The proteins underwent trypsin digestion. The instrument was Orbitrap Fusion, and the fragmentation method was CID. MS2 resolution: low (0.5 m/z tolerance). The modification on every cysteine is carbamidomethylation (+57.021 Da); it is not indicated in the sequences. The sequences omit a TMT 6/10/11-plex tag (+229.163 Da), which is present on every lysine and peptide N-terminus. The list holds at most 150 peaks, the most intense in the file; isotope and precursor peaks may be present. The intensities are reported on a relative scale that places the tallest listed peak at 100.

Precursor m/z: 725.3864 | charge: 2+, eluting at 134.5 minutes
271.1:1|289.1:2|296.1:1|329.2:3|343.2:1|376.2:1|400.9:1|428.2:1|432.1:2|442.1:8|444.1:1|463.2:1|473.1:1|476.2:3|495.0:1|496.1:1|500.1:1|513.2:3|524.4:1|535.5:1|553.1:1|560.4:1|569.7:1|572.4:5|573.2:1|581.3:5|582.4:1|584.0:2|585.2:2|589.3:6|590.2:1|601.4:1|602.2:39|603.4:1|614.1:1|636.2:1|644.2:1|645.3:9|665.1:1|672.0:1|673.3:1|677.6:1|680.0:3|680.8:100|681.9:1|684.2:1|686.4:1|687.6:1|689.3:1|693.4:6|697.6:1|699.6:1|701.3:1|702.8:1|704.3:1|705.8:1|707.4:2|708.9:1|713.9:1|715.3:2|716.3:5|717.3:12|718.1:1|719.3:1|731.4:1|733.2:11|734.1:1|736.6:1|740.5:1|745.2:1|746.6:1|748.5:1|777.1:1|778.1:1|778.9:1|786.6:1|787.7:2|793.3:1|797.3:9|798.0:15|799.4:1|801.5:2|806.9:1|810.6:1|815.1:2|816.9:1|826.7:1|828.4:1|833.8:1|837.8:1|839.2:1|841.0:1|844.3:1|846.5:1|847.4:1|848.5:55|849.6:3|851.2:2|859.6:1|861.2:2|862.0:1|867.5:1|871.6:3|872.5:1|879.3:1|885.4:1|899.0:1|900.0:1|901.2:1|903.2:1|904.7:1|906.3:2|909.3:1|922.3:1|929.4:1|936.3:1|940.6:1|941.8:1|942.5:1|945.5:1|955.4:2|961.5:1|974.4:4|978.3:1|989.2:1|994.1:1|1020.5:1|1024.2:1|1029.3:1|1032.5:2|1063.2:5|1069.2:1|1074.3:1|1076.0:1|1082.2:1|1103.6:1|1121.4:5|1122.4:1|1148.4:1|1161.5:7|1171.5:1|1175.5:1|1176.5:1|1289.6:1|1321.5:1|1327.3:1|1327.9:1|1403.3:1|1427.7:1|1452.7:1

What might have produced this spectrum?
{"VFLQMPSEQAA": 0.99}

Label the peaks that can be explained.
[(289.1, "y3"), (329.2, "b1"), (476.2, "b2"), (589.3, "b3"), (590.2, "b3 iso1"), (602.2, "y6"), (603.4, "y6 iso1"), (717.3, "b4"), (733.2, "y7"), (734.1, "y7 iso1"), (848.5, "b5"), (849.6, "b5 iso1"), (861.2, "y8"), (862.0, "y8 iso1"), (974.4, "y9"), (1121.4, "y10"), (1122.4, "y10 iso1"), (1161.5, "b8")]

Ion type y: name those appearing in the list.
y3, y6, y7, y8, y9 and y10.

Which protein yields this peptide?
Collagen alpha-1(VIII) chain (COL8A1, P27658), residues 714 to 724.

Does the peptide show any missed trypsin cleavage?
None present.

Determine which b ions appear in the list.
b1, b2, b3, b4, b5 and b8.